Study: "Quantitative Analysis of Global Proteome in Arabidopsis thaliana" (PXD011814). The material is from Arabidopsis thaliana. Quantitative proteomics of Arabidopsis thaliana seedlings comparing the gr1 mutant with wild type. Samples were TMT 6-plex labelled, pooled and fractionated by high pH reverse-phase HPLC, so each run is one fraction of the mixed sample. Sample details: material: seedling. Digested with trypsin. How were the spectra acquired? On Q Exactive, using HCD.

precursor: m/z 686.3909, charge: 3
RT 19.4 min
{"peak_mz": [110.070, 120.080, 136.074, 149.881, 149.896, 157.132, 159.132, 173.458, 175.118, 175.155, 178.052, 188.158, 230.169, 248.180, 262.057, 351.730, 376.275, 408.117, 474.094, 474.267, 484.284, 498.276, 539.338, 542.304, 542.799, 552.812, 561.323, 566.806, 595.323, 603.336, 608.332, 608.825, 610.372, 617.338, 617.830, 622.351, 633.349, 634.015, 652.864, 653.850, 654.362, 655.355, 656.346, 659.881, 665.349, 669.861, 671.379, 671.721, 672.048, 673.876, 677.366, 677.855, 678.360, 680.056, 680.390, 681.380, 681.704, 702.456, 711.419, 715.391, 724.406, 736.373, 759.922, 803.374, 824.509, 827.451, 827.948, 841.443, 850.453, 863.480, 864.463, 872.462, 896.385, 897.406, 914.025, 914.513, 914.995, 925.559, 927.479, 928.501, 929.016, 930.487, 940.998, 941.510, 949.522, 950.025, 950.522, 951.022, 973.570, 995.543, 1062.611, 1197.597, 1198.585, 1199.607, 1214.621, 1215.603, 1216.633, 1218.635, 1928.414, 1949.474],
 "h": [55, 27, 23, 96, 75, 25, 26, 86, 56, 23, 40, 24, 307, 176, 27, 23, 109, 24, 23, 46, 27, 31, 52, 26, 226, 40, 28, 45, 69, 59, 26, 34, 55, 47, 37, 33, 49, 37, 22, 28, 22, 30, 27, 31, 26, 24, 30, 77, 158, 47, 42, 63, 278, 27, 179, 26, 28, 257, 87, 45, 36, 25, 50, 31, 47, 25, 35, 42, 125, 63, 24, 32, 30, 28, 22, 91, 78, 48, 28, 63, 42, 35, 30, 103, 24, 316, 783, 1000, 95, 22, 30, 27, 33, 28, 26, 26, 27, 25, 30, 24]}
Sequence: [+229.1629]-K[+229.1629]DAAEHTLTAYK[+229.1629], carrying a sodium ion in place of a proton (+21.982 Da) at an undetermined site
How sure: 0.90
Also possible: none
Identified fragments: {"110.070": "immonium H", "136.074": "immonium Y", "230.169": "whole tag", "351.730": "b2++", "376.275": "y1", "498.276": "b5++", "539.338": "y2", "566.806": "b6++", "608.332": "b7-H2O++", "608.825": "b7-NH3++", "610.372": "y3", "617.338": "b7++", "673.876": "b8++", "678.360": "y10++", "680.390": "prec-H2O+++", "702.456": "b2", "711.419": "y4", "715.391": "b9-H2O++", "724.406": "b9++", "759.922": "b10++", "824.509": "y5", "841.443": "b11++", "925.559": "y6", "995.543": "b5", "1062.611": "y7", "1216.633": "b7-NH3"}